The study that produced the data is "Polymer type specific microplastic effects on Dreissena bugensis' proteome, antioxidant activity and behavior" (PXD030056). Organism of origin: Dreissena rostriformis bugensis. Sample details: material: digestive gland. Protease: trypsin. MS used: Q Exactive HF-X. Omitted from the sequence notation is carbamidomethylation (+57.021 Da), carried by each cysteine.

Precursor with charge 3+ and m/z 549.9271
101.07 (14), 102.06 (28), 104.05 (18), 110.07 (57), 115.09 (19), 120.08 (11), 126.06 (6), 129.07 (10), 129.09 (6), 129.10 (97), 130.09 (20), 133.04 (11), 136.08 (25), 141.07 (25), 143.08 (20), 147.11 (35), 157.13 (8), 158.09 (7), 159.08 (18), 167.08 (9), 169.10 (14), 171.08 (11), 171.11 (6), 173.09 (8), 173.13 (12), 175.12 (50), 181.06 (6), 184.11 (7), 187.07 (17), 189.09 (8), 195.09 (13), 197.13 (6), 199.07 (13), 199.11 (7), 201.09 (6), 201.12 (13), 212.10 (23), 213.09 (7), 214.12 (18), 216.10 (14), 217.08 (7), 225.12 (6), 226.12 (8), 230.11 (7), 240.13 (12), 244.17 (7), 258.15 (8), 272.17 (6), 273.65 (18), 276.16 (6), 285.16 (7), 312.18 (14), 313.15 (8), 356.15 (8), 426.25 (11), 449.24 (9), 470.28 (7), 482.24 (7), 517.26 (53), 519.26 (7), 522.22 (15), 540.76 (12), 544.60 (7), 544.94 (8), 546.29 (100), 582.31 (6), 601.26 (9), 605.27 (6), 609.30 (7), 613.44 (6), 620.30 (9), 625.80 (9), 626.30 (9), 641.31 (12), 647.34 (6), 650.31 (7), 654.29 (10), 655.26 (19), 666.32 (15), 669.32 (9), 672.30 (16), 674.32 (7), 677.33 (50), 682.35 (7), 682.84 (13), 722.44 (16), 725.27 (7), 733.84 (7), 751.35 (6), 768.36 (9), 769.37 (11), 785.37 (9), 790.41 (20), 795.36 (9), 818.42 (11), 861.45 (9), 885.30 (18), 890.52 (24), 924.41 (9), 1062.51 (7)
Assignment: ADPNSSSNVVMPHHR, very strong
Modified residues: none; Calculated monoisotopic mass: 1646.7583 Da; Intensity explained: 28%; Backbone bonds with an ion: 8 of 14; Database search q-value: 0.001; Protein: Uncharacterized protein (DPMN_016995, A0A9D4S7P9); Residues whose order the peaks leave open: A1-D2, S5-V10
Assignments:
mz,ion
104.05,imm. M
110.07,imm. H
158.09,y1-NH3+
159.08,a2+
175.12,y1+
187.07,b2+
225.12,y3++
273.65,y4++
312.18,y2+
449.24,y3+
546.29,y4+
625.80,y11++
626.30,y11++ isotope
674.32,y12-NH3++
677.33,y5+
682.84,y12++